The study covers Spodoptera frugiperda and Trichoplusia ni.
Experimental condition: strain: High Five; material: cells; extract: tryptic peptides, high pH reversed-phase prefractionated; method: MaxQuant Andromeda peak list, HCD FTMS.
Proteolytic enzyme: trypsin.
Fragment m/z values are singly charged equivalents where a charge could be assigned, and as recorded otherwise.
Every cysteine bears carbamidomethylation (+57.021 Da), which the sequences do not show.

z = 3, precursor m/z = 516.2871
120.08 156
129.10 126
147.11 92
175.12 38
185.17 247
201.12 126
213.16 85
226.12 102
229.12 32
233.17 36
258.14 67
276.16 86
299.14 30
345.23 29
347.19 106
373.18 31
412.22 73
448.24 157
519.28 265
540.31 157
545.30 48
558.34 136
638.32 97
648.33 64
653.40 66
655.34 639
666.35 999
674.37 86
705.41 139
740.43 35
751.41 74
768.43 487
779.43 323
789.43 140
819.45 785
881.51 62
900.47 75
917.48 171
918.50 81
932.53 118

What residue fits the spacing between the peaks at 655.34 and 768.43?
With a residue mass of 113.08, leucine or isoleucine (L/I) matches the gap of 113.09.

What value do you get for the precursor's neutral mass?
First m/z − 1.00728, then × 3: 1545.839 Da.

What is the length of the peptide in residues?
Number of residues: 14.

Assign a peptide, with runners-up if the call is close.
1) DIKPSNILFATAEK: 99%

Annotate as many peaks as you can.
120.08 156 Imm-F
129.10 126 y1-H2O
147.11 92 y1
175.12 38 unknown
185.17 247 unknown
201.12 126 a2
213.16 85 unknown
226.12 102 unknown
229.12 32 b2
233.17 36 unknown
258.14 67 y2-H2O
276.16 86 y2
299.14 30 internal PSN
345.23 29 unknown
347.19 106 y3
373.18 31 unknown
412.22 73 internal PSNI
448.24 157 y4
519.28 265 y5
540.31 157 unknown
545.30 48 unknown
558.34 136 unknown
638.32 97 b6-NH3
648.33 64 y6-H2O
653.40 66 unknown
655.34 639 b6
666.35 999 y6
674.37 86 unknown
705.41 139 unknown
740.43 35 a7
751.41 74 unknown
768.43 487 b7
779.43 323 y7
789.43 140 unknown
819.45 785 unknown
881.51 62 b8
900.47 75 unknown
917.48 171 unknown
918.50 81 unknown
932.53 118 unknown

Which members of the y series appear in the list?
y1, y2, y3, y4, y5, y6 and y7.

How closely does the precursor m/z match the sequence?
Referenced to the computed m/z of 516.2874, the error is -0.5 ppm.